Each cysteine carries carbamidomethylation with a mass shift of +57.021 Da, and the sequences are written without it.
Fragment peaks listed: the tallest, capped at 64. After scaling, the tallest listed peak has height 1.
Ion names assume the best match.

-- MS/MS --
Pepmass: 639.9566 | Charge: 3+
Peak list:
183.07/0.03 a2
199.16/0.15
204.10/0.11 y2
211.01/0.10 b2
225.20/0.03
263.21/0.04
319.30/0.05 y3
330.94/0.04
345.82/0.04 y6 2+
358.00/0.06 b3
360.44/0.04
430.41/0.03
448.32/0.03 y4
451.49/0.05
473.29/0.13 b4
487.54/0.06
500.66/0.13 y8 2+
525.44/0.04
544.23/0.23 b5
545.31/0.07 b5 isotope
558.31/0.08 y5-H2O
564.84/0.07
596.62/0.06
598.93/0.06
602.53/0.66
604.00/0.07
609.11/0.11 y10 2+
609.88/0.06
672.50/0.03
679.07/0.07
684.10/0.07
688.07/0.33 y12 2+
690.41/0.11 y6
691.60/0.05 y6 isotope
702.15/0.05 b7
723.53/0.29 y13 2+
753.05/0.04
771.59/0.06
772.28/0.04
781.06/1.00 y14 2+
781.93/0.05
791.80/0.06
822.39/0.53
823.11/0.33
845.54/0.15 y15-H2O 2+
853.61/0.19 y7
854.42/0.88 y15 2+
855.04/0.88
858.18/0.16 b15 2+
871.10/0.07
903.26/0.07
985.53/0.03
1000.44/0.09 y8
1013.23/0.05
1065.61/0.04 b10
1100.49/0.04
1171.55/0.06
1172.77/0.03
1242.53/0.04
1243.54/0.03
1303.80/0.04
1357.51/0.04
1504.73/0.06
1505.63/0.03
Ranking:
- [Delta:H(2)C(2)]-LAM[Oxidation]DAASSEFYNKEDGK - good, 85%
Calculated monoisotopic mass: 1916.8462 Da | Precursor mass error: +0.9 ppm | Intensity explained: 52% | Bond coverage: 11 of 16 | Protein's organism: Bacillus subtilis | Measured neutral mass: 1916.848 Da | Order taken from the database: L1-A2, A6-S7, S8-E9, N12-K13, G16-K17

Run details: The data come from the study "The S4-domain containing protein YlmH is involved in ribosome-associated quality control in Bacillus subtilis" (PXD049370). This one is from Bacillus subtilis subsp. subtilis str. 168. Sample conditions: strain: 168; material: cells; medium: LB; extract: anti-FLAG affinity pull-down, in-gel tryptic digest. Protease: trypsin. Acquired on Q Exactive Plus. Low-resolution MS/MS; allow 0.5 m/z on fragment masses.